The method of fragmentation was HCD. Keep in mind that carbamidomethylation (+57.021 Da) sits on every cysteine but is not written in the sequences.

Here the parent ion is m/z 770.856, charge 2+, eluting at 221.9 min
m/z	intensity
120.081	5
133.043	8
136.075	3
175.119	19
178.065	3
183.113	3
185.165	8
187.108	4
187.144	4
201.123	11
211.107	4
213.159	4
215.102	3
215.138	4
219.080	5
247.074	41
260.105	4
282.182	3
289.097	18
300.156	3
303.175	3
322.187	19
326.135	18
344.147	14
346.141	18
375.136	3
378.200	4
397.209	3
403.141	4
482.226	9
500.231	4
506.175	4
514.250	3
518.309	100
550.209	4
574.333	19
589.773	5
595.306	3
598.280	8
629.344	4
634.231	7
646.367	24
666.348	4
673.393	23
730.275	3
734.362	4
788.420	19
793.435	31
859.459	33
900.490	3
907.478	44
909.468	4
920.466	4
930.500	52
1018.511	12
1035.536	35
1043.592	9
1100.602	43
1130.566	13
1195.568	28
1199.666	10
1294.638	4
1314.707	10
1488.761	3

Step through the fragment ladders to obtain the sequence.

With a charge of 2+, the precursor at m/z 770.856 amounts to 1539.697 Da as a neutral molecule.

y ladder, starting at 19.018 for water plus a proton, read from the C-terminus:
y1 175.119: +156.101 = R
y2 322.187: +147.068 = F
y4 518.309: +196.122 = a gap consistent with P + V
y5 646.367: +128.058 = Q
y6 793.435: +147.068 = F
y7 907.478: +114.043 = N
y8 1035.536: +128.058 = Q
y9 1195.568: +160.032 = C(+57.02)
y10 1294.638: +99.070 = V
MH+ - last y ion: 246.07 = a gap consistent with D + M

b ladder from the N-terminus, baseline proton = 1.007:
b2 247.074: +246.067 = a gap consistent with D + M
b3 346.141: +99.067 = V
b4 506.175: +160.034 = C(+57.02)
b5 634.231: +128.056 = Q

That gives [246.067 Da]VCQNFQ[196.122 Da]FR; these steps do not settle the rest.

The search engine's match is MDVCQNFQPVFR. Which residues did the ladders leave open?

MD weighs 246.067, for the gap of 246.067.
PV weighs 196.121, for the gap of 196.122.
Total: 1539.696 Da calculated, 1539.697 Da from the precursor.

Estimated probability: 99%
Peak annotations: imm. F (120.08), imm. C(cam) (133.04), y1 (175.12), internal-DV-CO (187.11), internal-DV (215.10), a2 (219.08), b2 (247.07), internal-VC (260.11), internal-CQ (289.10), y2 (322.19), b3 (346.14), internal-DVC (375.14), internal-CQN (403.14), b4 (506.18), y4 (518.31), internal-CQNF (550.21), y9-NH3++ (589.77), y5-NH3 (629.34), b5 (634.23), y5 (646.37), y6 (793.44), y7 (907.48), y8-NH3 (1018.51), y8 (1035.54), y9 (1195.57), y10 (1294.64)